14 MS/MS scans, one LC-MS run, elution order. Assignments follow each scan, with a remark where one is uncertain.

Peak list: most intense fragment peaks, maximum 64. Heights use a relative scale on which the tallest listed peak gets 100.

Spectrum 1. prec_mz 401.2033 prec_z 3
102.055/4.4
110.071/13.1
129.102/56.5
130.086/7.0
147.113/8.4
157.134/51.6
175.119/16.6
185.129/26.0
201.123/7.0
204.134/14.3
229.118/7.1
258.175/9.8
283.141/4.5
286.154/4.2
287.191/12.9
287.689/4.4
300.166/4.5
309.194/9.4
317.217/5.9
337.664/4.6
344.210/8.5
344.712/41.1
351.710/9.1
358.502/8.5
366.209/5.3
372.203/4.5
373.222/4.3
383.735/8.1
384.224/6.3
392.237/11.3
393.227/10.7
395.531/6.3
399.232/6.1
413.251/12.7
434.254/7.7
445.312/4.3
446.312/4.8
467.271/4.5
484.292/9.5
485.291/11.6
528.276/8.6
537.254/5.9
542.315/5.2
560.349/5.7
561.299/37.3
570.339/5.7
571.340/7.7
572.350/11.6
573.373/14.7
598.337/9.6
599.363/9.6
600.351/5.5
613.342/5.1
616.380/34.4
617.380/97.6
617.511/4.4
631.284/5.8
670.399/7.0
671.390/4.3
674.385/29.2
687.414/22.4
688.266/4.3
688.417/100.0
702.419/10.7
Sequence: RLEECHMRK
Estimated confidence: 90%
Lower-ranked matches: none
Molecular formula: C48H84N18O14S2 | Intensity explained: 14% | Bonds covered: 5 of 8 | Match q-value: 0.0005 | Stretches of unproven order: R1-E3, M7-R8
Fragment ions: y1+ = 147.11, y3+ = 434.25, y5++ = 337.66, b3+ = 399.23, b4+ = 528.28, b5+ = 631.28, y1-H2O+ = 129.10, y1-NH3+ = 130.09, prec-NH3+++ = 395.53, imm. E = 102.06, imm. H = 110.07
Further peaks fit a co-eluting peptide: LAGNKIGK (2+, m/z 400.75): b2+ = 185.13, y2+ = 204.13, y3+ = 317.22, y4+ = 445.31, y6+ = 616.38, y7+ = 687.41

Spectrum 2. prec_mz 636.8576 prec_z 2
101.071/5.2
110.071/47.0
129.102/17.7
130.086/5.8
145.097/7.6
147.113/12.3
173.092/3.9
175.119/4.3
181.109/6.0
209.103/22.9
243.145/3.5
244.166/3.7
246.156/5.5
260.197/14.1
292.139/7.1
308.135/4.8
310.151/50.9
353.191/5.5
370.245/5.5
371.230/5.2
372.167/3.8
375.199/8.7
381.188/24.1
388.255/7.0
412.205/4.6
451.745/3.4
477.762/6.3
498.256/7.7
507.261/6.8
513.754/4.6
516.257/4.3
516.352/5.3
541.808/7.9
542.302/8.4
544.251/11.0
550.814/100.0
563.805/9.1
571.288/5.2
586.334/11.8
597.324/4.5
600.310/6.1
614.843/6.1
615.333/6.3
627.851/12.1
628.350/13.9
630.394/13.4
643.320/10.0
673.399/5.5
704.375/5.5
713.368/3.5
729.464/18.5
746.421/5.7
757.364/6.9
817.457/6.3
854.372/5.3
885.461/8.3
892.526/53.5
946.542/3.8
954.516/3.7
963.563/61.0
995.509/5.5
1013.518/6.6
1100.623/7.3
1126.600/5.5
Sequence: TAHAYVNKQLK
Estimated confidence: 99%
Lower-ranked matches: none
Molecular formula: C57H93N17O16 | Intensity explained: 85% | Bonds covered: 10 of 10 | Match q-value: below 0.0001 | Stretches of unproven order: none
Fragment ions: y1+ = 147.11, y2+ = 260.20, y3+ = 388.26, y4+ = 516.35, y5+ = 630.39, y6+ = 729.46, y7+ = 892.53, y8+ = 963.56, y9+ = 1100.62, y9++ = 550.81, y10++ = 586.33, b2+ = 173.09, b3+ = 310.15, b4+ = 381.19, b5+ = 544.25, b6+ = 643.32, b7+ = 757.36, b8+ = 885.46, b9+ = 1013.52, b9++ = 507.26, b10+ = 1126.60, b10++ = 563.81, y1-H2O+ = 129.10, y1-NH3+ = 130.09, y3-H2O+ = 370.25, y3-NH3+ = 371.23, y8-NH3+ = 946.54, y9-NH3++ = 542.30, b3-H2O+ = 292.14, b9-H2O+ = 995.51, b9-H2O++ = 498.26, a2+ = 145.10, a4+ = 353.19, a5+ = 516.26, prec-H2O++ = 627.85, int AH-CO = 181.11, int AH = 209.10, int NK = 243.15, int HAY = 372.17, imm. Q = 101.07, imm. H = 110.07, prec-H2O++ isotope = 628.35

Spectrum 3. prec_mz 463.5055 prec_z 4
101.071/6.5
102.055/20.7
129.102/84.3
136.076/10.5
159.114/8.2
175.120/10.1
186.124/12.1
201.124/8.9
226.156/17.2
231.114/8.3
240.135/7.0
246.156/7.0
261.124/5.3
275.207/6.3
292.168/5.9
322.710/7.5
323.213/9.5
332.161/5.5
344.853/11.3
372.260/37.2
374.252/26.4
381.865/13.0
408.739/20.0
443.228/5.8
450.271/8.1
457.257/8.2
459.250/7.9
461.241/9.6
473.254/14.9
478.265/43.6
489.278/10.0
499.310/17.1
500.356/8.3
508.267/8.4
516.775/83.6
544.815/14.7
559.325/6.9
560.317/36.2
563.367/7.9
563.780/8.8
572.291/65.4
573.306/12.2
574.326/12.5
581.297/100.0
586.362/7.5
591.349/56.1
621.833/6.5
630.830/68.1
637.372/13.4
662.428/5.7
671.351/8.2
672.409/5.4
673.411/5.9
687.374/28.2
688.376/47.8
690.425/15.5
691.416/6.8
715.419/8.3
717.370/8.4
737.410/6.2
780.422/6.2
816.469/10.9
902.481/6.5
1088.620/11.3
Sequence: KYSVLVESEKQADKAR
Estimated confidence: 99%
Lower-ranked matches: none
Molecular formula: C80H135N23O27 | Intensity explained: 67% | Bonds covered: 13 of 15 | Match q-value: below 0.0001 | Stretches of unproven order: K1-Y2, S3-V4
Fragment ions: y1+ = 175.12, y2+ = 246.16, y3+ = 374.25, y4+ = 489.28, y5+ = 560.32, y6+ = 688.38, y7+ = 816.47, y7++ = 408.74, y8++ = 473.25, y9++ = 516.78, y9+++ = 344.85, y10++ = 581.30, y11++ = 630.83, y12++ = 687.37, y14++ = 780.42, b2+ = 292.17, b4+ = 478.27, b5+ = 591.35, b6+ = 690.43, y6-NH3+ = 671.35, y9-NH3++ = 508.27, y10-H2O++ = 572.29, y11-H2O++ = 621.83, b4-NH3+ = 461.24, b5-NH3+ = 574.33, b6-H2O+ = 672.41, a4+ = 450.27, a6+ = 662.43, prec-NH3++++ = 459.25, int KQAD = 443.23, imm. Q = 101.07, imm. E = 102.06, imm. Y = 136.08

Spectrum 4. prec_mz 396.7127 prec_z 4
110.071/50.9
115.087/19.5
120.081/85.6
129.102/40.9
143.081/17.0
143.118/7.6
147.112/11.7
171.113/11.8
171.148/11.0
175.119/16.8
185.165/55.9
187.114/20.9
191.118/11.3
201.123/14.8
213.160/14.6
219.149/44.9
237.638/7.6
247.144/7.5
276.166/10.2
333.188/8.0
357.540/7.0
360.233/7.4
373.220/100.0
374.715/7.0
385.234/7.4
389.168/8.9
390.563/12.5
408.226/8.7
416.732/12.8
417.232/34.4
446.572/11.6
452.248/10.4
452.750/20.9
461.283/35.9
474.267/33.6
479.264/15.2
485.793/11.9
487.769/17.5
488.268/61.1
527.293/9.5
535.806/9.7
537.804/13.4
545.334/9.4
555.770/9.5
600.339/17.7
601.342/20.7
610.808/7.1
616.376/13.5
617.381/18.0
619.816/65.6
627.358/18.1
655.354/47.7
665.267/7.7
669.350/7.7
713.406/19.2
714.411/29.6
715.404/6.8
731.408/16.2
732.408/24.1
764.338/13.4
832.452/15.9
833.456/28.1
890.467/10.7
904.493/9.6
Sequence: FVVGGPHGDSGLTGRK
Estimated confidence: 90%
Lower-ranked matches: none
Molecular formula: C69H110N22O21 | Intensity explained: 34% | Bonds covered: 7 of 15 | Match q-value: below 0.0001 | Stretches of unproven order: F1-V2, G4-H7, D9-L12, G14-R15
Fragment ions: y1+ = 147.11, y3+ = 360.23, y4+ = 461.28, y8+ = 833.46, y8++ = 417.23, y9+ = 890.47, y13++ = 619.82, y14++ = 669.35, y14+++ = 446.57, b2+ = 247.14, y1-H2O+ = 129.10, y8-H2O++ = 408.23, y13-H2O++ = 610.81, a2+ = 219.15, imm. H = 110.07, imm. F = 120.08

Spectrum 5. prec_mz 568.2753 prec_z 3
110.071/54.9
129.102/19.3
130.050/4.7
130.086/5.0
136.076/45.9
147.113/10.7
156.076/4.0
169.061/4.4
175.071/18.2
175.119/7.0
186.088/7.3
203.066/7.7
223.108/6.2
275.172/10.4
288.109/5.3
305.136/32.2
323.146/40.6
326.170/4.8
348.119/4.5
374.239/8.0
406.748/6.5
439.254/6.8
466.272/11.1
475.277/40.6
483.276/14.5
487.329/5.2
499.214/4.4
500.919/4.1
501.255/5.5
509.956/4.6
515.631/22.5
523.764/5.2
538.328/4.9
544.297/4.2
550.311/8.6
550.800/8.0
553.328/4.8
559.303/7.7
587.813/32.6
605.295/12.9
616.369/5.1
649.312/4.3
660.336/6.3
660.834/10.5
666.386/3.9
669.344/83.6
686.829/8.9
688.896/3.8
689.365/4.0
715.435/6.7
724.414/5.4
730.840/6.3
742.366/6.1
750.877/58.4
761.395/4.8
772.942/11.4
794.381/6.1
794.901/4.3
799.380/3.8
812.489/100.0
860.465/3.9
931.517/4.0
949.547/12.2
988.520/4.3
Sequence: DSYYSRLEQEREK
Estimated confidence: 99%
Lower-ranked matches: none
Molecular formula: C72H111N21O27 | Intensity explained: 37% | Bonds covered: 5 of 12 | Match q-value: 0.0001 | Stretches of unproven order: D1-S2, R6-E12
Fragment ions: y1+ = 147.11, y8++ = 544.30, y9++ = 587.81, y10++ = 669.34, y11++ = 750.88, y11+++ = 500.92, b2+ = 203.07, y1-H2O+ = 129.10, y1-NH3+ = 130.09, y10-H2O++ = 660.34, y10-NH3++ = 660.83, y11-NH3++ = 742.37, b3-H2O+ = 348.12, b8-NH3++ = 499.21, a2+ = 175.07, imm. Y = 136.08, y11+++ isotope = 501.26

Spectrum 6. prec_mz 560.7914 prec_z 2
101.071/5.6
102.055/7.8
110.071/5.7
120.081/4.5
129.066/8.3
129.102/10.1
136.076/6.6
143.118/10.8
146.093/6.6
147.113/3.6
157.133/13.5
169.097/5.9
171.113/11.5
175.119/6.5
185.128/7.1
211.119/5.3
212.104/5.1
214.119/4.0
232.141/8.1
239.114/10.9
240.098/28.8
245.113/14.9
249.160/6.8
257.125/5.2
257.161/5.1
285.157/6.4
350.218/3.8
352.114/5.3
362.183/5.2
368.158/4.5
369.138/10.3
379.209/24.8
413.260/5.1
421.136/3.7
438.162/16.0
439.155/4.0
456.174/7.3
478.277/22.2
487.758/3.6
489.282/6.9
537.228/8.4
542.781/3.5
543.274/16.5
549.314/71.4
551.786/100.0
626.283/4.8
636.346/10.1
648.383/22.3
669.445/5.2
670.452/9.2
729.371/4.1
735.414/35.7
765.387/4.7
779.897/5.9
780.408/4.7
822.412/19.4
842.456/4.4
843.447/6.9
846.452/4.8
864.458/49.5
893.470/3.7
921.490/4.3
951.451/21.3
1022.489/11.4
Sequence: QQESVAVFGR
Estimated confidence: 99%
Lower-ranked matches: none
Molecular formula: C48H77N15O16 | Intensity explained: 61% | Bonds covered: 8 of 9 | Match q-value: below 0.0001 | Stretches of unproven order: none
Fragment ions: y1+ = 175.12, y2+ = 232.14, y3+ = 379.21, y4+ = 478.28, y5+ = 549.31, y6+ = 648.38, y7+ = 735.41, y8+ = 864.46, b2+ = 257.13, y3-NH3+ = 362.18, y8-H2O+ = 846.45, y9-H2O++ = 487.76, b2-H2O+ = 239.11, b2-NH3+ = 240.10, b3-H2O+ = 368.16, b3-NH3+ = 369.14, b4-NH3+ = 456.17, b6-NH3+ = 626.28, a1+ = 101.07, prec-H2O++ = 551.79, int VA-CO = 143.12, int VA = 171.11, imm. E = 102.06, imm. F = 120.08

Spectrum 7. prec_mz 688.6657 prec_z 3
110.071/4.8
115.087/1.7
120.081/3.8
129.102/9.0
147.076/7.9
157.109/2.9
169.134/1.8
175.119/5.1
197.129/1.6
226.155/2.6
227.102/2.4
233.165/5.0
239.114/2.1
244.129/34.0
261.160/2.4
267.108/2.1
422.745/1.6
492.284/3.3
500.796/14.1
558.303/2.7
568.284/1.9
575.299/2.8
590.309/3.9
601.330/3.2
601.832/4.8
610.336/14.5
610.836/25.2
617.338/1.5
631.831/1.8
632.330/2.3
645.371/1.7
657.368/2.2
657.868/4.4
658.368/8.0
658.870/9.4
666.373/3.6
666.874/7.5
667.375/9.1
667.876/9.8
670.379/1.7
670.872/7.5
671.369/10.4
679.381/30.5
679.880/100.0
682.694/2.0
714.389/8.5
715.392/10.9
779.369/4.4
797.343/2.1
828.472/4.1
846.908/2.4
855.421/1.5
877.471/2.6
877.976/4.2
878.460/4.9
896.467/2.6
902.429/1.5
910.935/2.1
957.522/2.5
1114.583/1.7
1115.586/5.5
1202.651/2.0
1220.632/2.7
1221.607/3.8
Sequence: EHKIGISMPVEQNNDQPQ
Estimated confidence: 90%
Lower-ranked matches: none
Molecular formula: C86H138N26O31S | Intensity explained: 15% | Bonds covered: 5 of 17 | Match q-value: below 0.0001 | Stretches of unproven order: E1-H2, K3-M8, P9-D15
Fragment ions: y1+ = 147.08, y2+ = 244.13, b2+ = 267.11, b8+ = 896.47, b15++ = 846.91, b16++ = 910.94, y2-NH3+ = 227.10, b8-H2O+ = 878.46, b16-NH3++ = 902.43, a2+ = 239.11, imm. H = 110.07

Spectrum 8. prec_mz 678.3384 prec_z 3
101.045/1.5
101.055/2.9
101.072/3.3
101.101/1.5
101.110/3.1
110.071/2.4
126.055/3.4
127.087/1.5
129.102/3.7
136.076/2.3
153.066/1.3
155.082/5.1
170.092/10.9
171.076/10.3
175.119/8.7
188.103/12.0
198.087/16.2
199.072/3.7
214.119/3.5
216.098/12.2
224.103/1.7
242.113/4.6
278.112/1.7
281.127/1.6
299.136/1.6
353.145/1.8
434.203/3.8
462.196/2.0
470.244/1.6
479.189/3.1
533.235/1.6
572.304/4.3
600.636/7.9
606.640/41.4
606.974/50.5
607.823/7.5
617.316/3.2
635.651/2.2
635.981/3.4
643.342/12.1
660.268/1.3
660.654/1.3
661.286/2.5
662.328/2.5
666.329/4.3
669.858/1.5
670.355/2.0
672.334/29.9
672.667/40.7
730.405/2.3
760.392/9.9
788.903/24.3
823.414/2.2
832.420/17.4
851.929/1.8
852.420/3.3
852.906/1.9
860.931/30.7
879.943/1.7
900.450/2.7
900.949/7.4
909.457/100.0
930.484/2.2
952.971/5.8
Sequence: QSPGSGYAAAGRAEIFASHR
Estimated confidence: 99%
Lower-ranked matches: none
Molecular formula: C87H133N29O28 | Intensity explained: 87% | Bonds covered: 14 of 19 | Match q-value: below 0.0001 | Stretches of unproven order: Y7-A8, G11-R12, A13-E14, A17-H19
Fragment ions: y1+ = 175.12, y4+ = 470.24, y5+ = 617.32, y6+ = 730.41, y8+ = 930.48, y10++ = 572.30, y11++ = 607.82, y12++ = 643.34, y14++ = 760.39, y15++ = 788.90, y16++ = 832.42, y17++ = 860.93, y18++ = 909.46, y18+++ = 606.64, y19++ = 952.97, y19+++ = 635.65, b2+ = 216.10, y13-H2O++ = 669.86, y16-H2O++ = 823.41, y17-H2O++ = 851.93, y18-H2O++ = 900.45, y18-NH3++ = 900.95, b2-H2O+ = 198.09, b2-NH3+ = 199.07, b4-NH3+ = 353.15, b7-NH3+ = 660.27, b18-NH3++ = 852.91, a1+ = 101.07, a2+ = 188.10, prec-H2O+++ = 672.33, prec-NH3+++ = 672.67, int PG-CO = 127.09, int PG = 155.08, int AAA = 214.12, int SPG-H2O = 224.10, int SPG = 242.11, int PGSG = 299.14, int PGSGY = 462.20, int PGSGYA = 533.24, imm. H = 110.07, imm. Y = 136.08, y18+++ isotope = 606.97, y19+++ isotope = 635.98, y13-H2O++ isotope = 670.36

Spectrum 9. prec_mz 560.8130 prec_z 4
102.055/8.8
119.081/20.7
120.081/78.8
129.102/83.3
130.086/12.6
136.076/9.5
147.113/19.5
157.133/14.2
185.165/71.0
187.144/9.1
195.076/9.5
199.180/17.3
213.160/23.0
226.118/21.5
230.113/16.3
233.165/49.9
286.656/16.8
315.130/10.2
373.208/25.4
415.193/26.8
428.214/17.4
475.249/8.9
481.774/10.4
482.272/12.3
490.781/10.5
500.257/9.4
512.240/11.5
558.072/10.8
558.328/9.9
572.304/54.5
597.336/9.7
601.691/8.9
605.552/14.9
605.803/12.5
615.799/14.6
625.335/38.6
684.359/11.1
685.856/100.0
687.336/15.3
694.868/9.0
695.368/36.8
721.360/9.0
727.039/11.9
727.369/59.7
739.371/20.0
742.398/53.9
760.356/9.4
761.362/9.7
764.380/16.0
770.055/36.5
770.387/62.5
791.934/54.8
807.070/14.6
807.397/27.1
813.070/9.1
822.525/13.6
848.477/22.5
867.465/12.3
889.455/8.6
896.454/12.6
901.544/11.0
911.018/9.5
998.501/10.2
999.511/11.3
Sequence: LVSGSTLVIPARPGDKFEPEK
Estimated confidence: 90%
Lower-ranked matches: none
Molecular formula: C101H166N26O31 | Intensity explained: 37% | Bonds covered: 7 of 20 | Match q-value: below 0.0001 | Stretches of unproven order: L1-V2, S3-T6, P10-E18, P19-E20
Fragment ions: y1+ = 147.11, y3+ = 373.21, y12++ = 685.86, y13++ = 742.40, y14++ = 791.93, y15++ = 848.48, b2+ = 213.16, y1-H2O+ = 129.10, y1-NH3+ = 130.09, a2+ = 185.17, imm. E = 102.06, imm. F = 120.08
Further peaks fit a co-eluting peptide: REEPINKLAAVTRPLLPSKDPAQEK (5+, m/z 560.92): b3+ = 415.19, y4+ = 475.25, y5+ = 572.30, b6+ = 739.37, b7+ = 867.47, y9+ = 999.51

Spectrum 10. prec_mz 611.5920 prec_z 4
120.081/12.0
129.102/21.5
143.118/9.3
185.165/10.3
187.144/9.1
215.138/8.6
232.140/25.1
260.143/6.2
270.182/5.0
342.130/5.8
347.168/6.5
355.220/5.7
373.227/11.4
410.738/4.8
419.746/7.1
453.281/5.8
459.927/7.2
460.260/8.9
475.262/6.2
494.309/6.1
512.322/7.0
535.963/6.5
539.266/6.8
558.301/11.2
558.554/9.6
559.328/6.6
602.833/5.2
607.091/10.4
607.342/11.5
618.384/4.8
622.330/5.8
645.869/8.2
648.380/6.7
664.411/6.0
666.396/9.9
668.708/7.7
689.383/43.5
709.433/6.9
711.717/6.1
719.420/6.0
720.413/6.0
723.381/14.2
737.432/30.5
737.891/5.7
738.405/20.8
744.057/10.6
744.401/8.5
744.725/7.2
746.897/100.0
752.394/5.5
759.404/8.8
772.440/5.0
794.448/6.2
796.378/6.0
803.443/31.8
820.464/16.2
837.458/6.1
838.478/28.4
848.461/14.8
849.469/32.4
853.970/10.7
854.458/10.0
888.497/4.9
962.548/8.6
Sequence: EIRIPGATLDSANRLITFKDGR
Estimated confidence: 99%
Lower-ranked matches: none
Molecular formula: C106H179N33O33 | Intensity explained: 60% | Bonds covered: 12 of 21 | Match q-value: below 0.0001 | Stretches of unproven order: E1-I4, P5-G6, A12-I16, G21-R22
Fragment ions: y2+ = 232.14, y3+ = 347.17, y4+ = 475.26, y5+ = 622.33, y6+ = 723.38, y11++ = 645.87, y12++ = 689.38, y12+++ = 459.93, y13++ = 746.90, y14++ = 803.44, y14+++ = 535.96, y15++ = 853.97, b4+ = 512.32, b6+ = 666.40, b7+ = 737.43, b8+ = 838.48, b8++ = 419.75, y13-H2O++ = 737.89, b4-H2O+ = 494.31, b6-H2O+ = 648.38, b7-H2O+ = 719.42, b7-NH3+ = 720.41, b8-H2O+ = 820.46, b8-H2O++ = 410.74, a2+ = 215.14, a7+ = 709.43, prec-H2O++++ = 607.09, prec-NH3++++ = 607.34, imm. F = 120.08, y12+++ isotope = 460.26

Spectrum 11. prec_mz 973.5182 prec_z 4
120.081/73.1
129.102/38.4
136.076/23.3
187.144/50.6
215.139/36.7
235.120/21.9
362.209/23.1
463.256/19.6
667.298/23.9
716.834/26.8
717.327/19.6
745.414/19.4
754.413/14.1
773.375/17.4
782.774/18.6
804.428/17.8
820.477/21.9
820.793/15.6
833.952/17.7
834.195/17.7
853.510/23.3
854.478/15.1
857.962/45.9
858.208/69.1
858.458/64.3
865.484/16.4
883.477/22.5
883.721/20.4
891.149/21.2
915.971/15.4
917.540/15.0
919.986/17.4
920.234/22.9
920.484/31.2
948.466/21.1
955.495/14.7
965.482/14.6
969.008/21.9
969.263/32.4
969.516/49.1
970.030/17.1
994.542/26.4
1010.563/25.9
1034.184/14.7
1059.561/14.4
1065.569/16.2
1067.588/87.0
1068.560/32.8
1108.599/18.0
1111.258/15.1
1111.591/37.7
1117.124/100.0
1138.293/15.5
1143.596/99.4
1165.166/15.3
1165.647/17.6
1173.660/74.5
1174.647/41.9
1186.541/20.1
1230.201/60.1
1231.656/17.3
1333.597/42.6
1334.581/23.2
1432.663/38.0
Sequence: TIFTPHVDCGDFVIIVNADKVVLTGNKENAKIYTR
Estimated confidence: 90%
Lower-ranked matches: none
Molecular formula: C175H280N46O52S | Intensity explained: 67% | Bonds covered: 16 of 34 | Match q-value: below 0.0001 | Stretches of unproven order: T1-I2, V7-D11, A18-D19, K20-V22, L23-K27, N29-R35
Fragment ions: y7+ = 865.48, y8+ = 994.54, y13++ = 754.41, y16++ = 917.54, y18++ = 1010.56, y19++ = 1067.59, y20++ = 1117.12, y21++ = 1173.66, y21+++ = 782.77, y22++ = 1230.20, y22+++ = 820.48, y23+++ = 853.51, y29+++ = 1065.57, y30+++ = 1111.26, y31+++ = 1143.60, y33++++ = 919.99, b2+ = 215.14, b3+ = 362.21, b4+ = 463.26, b11+ = 1186.54, b12+ = 1333.60, b12++ = 667.30, b13+ = 1432.66, b13++ = 716.83, b14++ = 773.38, y13-H2O++ = 745.41, y20-NH3++ = 1108.60, y21-NH3++ = 1165.17, a2+ = 187.14, prec-H2O++++ = 969.01, prec-NH3++++ = 969.26, int PH = 235.12, imm. F = 120.08, imm. Y = 136.08, y33++++ isotope = 920.23, y33++++ 2nd isotope = 920.48, prec-NH3++++ isotope = 969.52, y30+++ isotope = 1111.59

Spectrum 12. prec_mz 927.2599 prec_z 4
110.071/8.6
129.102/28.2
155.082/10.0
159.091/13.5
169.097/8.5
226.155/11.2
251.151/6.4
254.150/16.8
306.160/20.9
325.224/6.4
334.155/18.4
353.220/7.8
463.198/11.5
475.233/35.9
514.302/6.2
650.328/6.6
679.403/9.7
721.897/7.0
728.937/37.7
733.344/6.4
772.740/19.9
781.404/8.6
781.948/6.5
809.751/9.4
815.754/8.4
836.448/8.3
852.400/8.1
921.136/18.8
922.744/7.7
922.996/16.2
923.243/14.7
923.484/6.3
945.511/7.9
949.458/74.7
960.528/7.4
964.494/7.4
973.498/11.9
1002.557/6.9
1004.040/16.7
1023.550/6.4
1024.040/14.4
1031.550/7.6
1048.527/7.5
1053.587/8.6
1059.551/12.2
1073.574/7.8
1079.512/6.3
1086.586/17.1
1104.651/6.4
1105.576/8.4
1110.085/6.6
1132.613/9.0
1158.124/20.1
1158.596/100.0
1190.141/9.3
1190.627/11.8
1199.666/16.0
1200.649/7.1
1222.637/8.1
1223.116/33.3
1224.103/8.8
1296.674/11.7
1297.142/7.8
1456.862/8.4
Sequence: SVTRTEALDLIKDGTVSGGMIPKIHSAIDALNAGVR
Estimated confidence: 60%
Lower-ranked matches: none
Fragment ions: y19++ = 960.53, y20++ = 1004.04, y21++ = 1053.59, y23++ = 1132.61, y24++ = 1190.14, y25+++ = 836.45, b9+ = 973.50, b10+ = 1086.59, b11+ = 1199.67, b13++ = 721.90, b2-H2O+ = 169.10, prec-H2O++++ = 922.74, prec-NH3++++ = 923.00, imm. H = 110.07, prec-NH3++++ isotope = 923.24

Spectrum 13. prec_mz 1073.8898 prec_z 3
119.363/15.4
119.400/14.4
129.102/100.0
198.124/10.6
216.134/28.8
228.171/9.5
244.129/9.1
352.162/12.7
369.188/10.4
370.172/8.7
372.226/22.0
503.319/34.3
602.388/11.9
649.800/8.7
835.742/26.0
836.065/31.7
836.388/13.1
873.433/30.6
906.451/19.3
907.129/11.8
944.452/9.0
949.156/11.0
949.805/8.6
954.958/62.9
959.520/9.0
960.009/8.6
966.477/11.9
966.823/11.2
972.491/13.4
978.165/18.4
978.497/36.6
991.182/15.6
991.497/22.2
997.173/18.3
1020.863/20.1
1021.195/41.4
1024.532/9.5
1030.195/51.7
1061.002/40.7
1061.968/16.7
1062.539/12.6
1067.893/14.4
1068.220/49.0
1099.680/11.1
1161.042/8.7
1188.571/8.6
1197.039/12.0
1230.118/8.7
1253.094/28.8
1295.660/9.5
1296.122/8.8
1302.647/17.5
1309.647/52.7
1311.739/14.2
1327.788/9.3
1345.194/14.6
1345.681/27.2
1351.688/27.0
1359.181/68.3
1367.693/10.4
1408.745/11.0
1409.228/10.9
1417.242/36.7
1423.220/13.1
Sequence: GNSKPAAELYRDFMGRDPDAEALLVKSGVL
Estimated confidence: 90%
Lower-ranked matches: none
Molecular formula: C141H227N39O45S | Intensity explained: 40% | Bonds covered: 9 of 29 | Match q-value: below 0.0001 | Stretches of unproven order: G1-K4, P5-D12, F13-D17, P18-D19, A20-E21, A22-L23, S27-L30
Fragment ions: y5+ = 503.32, y6+ = 602.39, y11+ = 1099.68, y13+ = 1311.74, y18++ = 959.52, y26++ = 1417.24, b12+ = 1302.65, b17++ = 954.96, b19++ = 1061.00, b21++ = 1161.04, b23++ = 1253.09, b24++ = 1309.65, b25++ = 1359.18, b26++ = 1423.22, y26-NH3++ = 1408.75, b4-H2O+ = 369.19, b4-NH3+ = 370.17, prec-H2O+++ = 1067.89, prec-NH3+++ = 1068.22, int SGV = 244.13, int VKSG = 372.23

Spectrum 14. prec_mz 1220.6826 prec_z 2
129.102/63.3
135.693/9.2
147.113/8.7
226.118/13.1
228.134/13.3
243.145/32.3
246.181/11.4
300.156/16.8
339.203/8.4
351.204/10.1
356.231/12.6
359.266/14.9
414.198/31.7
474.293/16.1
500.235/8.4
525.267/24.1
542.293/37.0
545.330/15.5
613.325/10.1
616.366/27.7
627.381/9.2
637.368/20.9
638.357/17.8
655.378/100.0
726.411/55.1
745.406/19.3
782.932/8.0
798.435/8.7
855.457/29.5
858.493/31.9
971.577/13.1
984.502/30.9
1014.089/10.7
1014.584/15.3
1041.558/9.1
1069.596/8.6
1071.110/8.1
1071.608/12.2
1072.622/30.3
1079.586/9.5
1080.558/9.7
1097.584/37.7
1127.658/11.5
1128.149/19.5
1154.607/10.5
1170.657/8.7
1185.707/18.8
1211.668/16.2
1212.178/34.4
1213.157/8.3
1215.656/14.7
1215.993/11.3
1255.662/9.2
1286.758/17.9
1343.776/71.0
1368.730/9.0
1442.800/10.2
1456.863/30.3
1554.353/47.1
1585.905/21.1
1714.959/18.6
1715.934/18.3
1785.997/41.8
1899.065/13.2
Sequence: ADINKIAEELGTLTILEAADLVK
Estimated confidence: 99%
Lower-ranked matches: none
Molecular formula: C108H186N26O37 | Intensity explained: 84% | Bonds covered: 21 of 22 | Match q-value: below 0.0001 | Stretches of unproven order: A1-D2
Fragment ions: y1+ = 147.11, y2+ = 246.18, y3+ = 359.27, y4+ = 474.29, y5+ = 545.33, y6+ = 616.37, y7+ = 745.41, y8+ = 858.49, y9+ = 971.58, y10+ = 1072.62, y11+ = 1185.71, y12+ = 1286.76, y13+ = 1343.78, y14+ = 1456.86, y15+ = 1585.91, y16+ = 1714.96, y17+ = 1786.00, y18+ = 1899.07, y19++ = 1014.09, y20++ = 1071.11, y21++ = 1127.66, b3+ = 300.16, b4+ = 414.20, b5+ = 542.29, b6+ = 655.38, b7+ = 726.41, b8+ = 855.46, b9+ = 984.50, b10+ = 1097.58, b11+ = 1154.61, b12+ = 1255.66, b13+ = 1368.73, b20++ = 1041.56, y1-H2O+ = 129.10, b5-NH3+ = 525.27, b6-H2O+ = 637.37, b6-NH3+ = 638.36, b10-NH3+ = 1080.56, b15-H2O++ = 782.93, a6+ = 627.38, a10+ = 1069.60, prec-H2O++ = 1211.67, prec-NH3++ = 1212.18, int IN = 228.13, int NK = 243.15, int INK = 356.23, y19++ isotope = 1014.58, y20++ isotope = 1071.61

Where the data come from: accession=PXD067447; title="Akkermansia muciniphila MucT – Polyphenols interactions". Sample source (organism): Akkermansia muciniphila ATCC BAA-835. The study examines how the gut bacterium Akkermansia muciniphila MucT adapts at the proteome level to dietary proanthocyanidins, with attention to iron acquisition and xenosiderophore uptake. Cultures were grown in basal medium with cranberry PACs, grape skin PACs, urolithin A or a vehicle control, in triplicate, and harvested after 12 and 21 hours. Recorded for this sample: strain: MucT (ATCC BAA-835); material: cells; medium: basal medium; treatment: vehicle control; time: 21 h. Proteolytic enzyme: trypsin. Run on Orbitrap Exploris 480, fragmented with HCD.